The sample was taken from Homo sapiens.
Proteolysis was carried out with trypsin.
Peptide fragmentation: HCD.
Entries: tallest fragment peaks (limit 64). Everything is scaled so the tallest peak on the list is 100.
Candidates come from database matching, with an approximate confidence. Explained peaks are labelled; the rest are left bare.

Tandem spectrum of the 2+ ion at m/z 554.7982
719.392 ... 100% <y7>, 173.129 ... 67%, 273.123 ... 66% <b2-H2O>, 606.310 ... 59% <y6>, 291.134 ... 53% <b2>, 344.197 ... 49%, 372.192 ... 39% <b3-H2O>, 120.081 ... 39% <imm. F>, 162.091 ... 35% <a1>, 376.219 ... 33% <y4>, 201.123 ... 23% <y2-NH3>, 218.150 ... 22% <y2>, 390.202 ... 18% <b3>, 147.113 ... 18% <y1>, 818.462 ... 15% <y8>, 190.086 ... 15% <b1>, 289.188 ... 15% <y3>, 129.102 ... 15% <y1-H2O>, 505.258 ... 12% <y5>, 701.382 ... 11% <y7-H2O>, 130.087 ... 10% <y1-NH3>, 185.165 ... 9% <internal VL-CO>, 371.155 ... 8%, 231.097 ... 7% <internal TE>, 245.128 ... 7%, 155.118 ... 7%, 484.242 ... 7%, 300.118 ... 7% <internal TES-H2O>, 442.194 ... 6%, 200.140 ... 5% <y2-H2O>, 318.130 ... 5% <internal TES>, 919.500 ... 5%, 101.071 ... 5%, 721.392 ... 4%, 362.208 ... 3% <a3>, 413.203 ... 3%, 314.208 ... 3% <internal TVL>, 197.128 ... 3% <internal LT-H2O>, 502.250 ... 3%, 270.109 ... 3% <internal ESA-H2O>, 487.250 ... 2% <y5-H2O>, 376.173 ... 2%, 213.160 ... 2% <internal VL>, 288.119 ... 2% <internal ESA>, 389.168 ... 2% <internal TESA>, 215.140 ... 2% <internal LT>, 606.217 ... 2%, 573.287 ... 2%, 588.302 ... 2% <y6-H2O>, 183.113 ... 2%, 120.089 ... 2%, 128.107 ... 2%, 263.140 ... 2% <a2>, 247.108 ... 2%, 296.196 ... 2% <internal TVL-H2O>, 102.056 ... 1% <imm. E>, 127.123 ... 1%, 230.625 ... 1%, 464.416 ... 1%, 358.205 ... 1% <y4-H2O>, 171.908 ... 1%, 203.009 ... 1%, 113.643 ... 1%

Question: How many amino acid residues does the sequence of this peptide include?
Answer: Residues: 10.

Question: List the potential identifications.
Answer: (ac)-FTVLTESAAK
Certainty: 0.99
Lower-ranked matches: none in contention

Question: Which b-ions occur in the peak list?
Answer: b1, b2 and b3.

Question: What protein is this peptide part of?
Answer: Neurofilament light polypeptide (NEFL, P07196), residues 284 to 293.